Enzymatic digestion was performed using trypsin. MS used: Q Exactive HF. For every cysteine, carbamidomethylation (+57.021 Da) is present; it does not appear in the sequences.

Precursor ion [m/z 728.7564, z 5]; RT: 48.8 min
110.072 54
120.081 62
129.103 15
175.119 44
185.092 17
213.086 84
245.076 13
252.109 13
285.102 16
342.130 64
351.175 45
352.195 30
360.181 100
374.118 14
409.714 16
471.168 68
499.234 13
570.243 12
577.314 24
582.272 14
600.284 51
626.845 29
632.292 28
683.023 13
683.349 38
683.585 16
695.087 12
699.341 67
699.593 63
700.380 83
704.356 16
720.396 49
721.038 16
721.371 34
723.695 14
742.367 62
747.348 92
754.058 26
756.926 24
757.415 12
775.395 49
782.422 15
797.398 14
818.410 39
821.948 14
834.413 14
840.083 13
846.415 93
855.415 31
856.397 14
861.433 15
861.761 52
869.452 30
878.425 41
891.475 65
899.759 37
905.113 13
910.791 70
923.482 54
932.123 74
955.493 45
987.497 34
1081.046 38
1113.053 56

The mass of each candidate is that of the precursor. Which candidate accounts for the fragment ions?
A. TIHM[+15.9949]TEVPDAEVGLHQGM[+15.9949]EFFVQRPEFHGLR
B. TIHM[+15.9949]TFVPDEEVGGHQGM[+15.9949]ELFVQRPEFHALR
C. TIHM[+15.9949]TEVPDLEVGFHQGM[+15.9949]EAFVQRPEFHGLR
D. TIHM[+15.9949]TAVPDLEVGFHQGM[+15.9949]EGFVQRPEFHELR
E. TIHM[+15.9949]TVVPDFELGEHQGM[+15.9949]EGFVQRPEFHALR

B

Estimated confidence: secure
Annotation: [(110.072, "immonium H"), (120.081, "immonium F"), (175.119, "y1"), (185.092, "int. PD-CO"), (213.086, "int. PD"), (245.076, "int. DE"), (252.109, "int. GGH"), (285.102, "int. HM[+15.9949]"), (342.130, "int. PDE"), (351.175, "int. VGGH"), (352.195, "b3"), (374.118, "int. DEE"), (471.168, "int. PDEE"), (499.234, "b4"), (570.243, "int. PDEEV"), (577.314, "y9++"), (582.272, "b5-H2O"), (600.284, "b5"), (626.845, "y10++"), (683.349, "b6-CH4SO"), (700.380, "y11++"), (704.356, "y17+++"), (742.367, "y19+++"), (747.348, "b6"), (756.926, "y12++"), (775.395, "y20+++"), (782.422, "b7-CH4SO"), (818.410, "y21+++"), (846.415, "b7"), (861.433, "y22+++"), (869.452, "y7"), (891.475, "y15-CH4SO++"), (899.759, "y23+++"), (923.482, "y15++"), (932.123, "y24+++"), (987.497, "y16++"), (1113.053, "y19++")]